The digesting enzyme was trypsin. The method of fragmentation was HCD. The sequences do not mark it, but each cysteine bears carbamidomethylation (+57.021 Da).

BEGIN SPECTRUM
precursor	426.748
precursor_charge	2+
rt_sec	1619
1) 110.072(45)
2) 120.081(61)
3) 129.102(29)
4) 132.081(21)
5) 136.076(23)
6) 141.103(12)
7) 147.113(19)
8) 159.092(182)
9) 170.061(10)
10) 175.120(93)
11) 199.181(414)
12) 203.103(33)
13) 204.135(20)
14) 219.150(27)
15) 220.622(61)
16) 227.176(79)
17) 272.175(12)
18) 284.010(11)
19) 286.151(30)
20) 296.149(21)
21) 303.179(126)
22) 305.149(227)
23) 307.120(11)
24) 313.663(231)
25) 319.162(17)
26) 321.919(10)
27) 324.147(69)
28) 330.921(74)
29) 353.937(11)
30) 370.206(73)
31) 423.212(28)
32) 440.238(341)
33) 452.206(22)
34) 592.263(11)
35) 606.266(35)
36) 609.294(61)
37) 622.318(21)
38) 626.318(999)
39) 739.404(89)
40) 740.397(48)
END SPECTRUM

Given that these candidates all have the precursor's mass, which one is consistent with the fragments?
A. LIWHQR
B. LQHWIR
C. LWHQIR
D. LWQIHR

Choose A, LIWHQR. Series b and y, matched ions: 8 for A, 3 for B, 3 for C and 3 for D.

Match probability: 99%
Identified fragments: 626.318 -> y4+, 199.181 -> a2+, 440.238 -> y3+, 313.663 -> y4++, 305.149 -> y4-NH3++, 159.092 -> W immonium, 303.179 -> y2+, 175.120 -> y1+, 739.404 -> y5+, 227.176 -> b2+, 370.206 -> y5++, 324.147 -> internal-WH, 609.294 -> y4-NH3+, 110.072 -> H immonium, 286.151 -> y2-NH3+, 423.212 -> y3-NH3+, 452.206 -> internal-WHQ